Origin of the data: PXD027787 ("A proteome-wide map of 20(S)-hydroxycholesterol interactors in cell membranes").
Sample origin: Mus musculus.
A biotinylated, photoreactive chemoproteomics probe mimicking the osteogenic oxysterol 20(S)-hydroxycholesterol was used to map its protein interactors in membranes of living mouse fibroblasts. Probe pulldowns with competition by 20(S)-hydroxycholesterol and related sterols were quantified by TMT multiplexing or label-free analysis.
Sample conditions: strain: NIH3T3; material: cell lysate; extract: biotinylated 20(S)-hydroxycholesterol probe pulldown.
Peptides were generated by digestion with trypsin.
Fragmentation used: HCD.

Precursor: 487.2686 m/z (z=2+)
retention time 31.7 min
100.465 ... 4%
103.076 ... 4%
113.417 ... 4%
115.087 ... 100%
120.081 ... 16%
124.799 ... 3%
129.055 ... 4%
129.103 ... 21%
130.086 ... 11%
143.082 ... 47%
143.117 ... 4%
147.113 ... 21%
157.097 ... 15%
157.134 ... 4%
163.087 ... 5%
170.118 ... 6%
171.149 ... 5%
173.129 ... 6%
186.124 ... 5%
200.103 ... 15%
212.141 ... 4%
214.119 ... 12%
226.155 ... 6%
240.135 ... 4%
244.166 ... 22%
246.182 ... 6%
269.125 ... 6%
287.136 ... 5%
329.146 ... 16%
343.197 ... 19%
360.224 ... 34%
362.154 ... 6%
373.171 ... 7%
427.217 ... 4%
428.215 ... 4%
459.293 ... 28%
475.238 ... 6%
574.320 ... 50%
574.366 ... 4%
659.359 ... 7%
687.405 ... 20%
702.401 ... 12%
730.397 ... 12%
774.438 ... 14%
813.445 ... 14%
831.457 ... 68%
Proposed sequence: [Carbamyl]-VGSLDVNVK
P(correct): 0.85
Calculated mass: 972.5240 Da | Precursor mass error: -1.4 ppm | Protein match: AHNAK nucleoprotein (Ahnak, E9Q616) | Residues: 255-263 | Species: Mus musculus | Neutral mass: 972.523 Da | Residues the ladder does not order: none
Peak identities:
100.465 ... 4% (unassigned)
103.076 ... 4% (unassigned)
113.417 ... 4% (unassigned)
115.087 ... 100% (a1)
120.081 ... 16% (unassigned)
124.799 ... 3% (unassigned)
129.055 ... 4% (unassigned)
129.103 ... 21% (y1-H2O)
130.086 ... 11% (y1-NH3)
143.082 ... 47% (b1)
143.117 ... 4% (unassigned)
147.113 ... 21% (y1)
157.097 ... 15% (unassigned)
157.134 ... 4% (unassigned)
163.087 ... 5% (unassigned)
170.118 ... 6% (unassigned)
171.149 ... 5% (unassigned)
173.129 ... 6% (unassigned)
186.124 ... 5% (int VN-CO)
200.103 ... 15% (b2)
212.141 ... 4% (unassigned)
214.119 ... 12% (int VN)
226.155 ... 6% (unassigned)
240.135 ... 4% (unassigned)
244.166 ... 22% (unassigned)
246.182 ... 6% (y2)
269.125 ... 6% (b3-H2O)
287.136 ... 5% (b3)
329.146 ... 16% (int DVN)
343.197 ... 19% (y3-NH3)
360.224 ... 34% (y3)
362.154 ... 6% (unassigned)
373.171 ... 7% (int GSLD)
427.217 ... 4% (unassigned)
428.215 ... 4% (int DVNV)
459.293 ... 28% (y4)
475.238 ... 6% (unassigned)
574.320 ... 50% (y5)
574.366 ... 4% (unassigned)
659.359 ... 7% (unassigned)
687.405 ... 20% (y6)
702.401 ... 12% (unassigned)
730.397 ... 12% (unassigned)
774.438 ... 14% (y7)
813.445 ... 14% (y8-H2O)
831.457 ... 68% (y8)